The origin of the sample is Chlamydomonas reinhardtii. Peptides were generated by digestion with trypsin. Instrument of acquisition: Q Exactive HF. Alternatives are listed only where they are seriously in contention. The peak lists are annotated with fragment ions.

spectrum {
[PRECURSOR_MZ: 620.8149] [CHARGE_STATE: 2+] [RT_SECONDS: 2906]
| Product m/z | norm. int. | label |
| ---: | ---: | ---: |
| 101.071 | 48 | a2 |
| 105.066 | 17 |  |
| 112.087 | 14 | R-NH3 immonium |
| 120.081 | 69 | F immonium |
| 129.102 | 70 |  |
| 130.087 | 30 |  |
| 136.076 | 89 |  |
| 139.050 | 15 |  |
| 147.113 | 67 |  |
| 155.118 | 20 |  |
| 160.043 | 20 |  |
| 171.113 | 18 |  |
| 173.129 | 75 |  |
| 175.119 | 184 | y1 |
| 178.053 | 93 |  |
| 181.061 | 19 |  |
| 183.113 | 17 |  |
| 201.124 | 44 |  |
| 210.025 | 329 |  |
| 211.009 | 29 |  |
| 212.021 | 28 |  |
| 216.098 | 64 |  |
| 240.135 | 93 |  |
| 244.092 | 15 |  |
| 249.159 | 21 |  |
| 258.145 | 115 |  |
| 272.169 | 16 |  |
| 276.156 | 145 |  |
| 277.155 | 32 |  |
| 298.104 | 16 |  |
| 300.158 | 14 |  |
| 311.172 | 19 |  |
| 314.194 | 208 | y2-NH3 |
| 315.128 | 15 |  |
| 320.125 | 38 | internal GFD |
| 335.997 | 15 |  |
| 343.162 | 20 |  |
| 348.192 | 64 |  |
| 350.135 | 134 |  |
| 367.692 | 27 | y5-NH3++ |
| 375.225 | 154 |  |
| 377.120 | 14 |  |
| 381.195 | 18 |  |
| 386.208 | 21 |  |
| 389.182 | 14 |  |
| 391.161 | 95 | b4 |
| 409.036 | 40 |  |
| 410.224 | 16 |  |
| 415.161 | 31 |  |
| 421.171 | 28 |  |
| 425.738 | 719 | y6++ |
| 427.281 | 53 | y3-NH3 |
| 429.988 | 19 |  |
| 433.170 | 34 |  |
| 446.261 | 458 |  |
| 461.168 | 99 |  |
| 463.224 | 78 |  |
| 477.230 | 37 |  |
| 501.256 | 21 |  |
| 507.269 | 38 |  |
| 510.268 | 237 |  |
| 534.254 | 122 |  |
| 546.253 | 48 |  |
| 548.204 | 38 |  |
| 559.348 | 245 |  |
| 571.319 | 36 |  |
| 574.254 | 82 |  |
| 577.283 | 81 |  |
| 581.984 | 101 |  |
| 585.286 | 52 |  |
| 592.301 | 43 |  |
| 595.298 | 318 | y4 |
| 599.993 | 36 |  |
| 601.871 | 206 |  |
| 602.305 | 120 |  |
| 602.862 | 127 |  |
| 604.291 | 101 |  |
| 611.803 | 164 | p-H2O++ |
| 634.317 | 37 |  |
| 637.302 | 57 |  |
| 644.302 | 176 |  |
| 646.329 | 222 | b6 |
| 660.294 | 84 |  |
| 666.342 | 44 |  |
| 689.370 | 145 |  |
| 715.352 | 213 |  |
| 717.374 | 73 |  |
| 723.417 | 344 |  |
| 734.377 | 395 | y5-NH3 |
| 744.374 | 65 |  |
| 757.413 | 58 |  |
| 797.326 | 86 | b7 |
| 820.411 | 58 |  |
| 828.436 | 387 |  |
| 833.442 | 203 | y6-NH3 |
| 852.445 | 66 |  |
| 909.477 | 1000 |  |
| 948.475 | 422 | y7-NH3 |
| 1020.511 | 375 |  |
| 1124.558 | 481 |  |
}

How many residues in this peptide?
The peptide has 10 residues.

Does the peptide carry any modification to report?
Yes, this peptide has trioxidation on C7.

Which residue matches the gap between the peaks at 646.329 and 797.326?
The gap is 150.997, which matches cysteine (C) with trioxidation, residue mass 150.994.

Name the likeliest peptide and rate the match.
1. AGFDVRC[Trioxidation]IRR (0.90)

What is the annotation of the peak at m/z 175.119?
m/z 175.119 represents y1, namely the last residue (R), charge 1+.

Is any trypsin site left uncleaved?
Missed sites: 2, after R6 and R9.

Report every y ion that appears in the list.
y1, y4 and y6.

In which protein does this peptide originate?
Betaine lipid synthase (BTA1, Q6DN05), residues 630 to 639.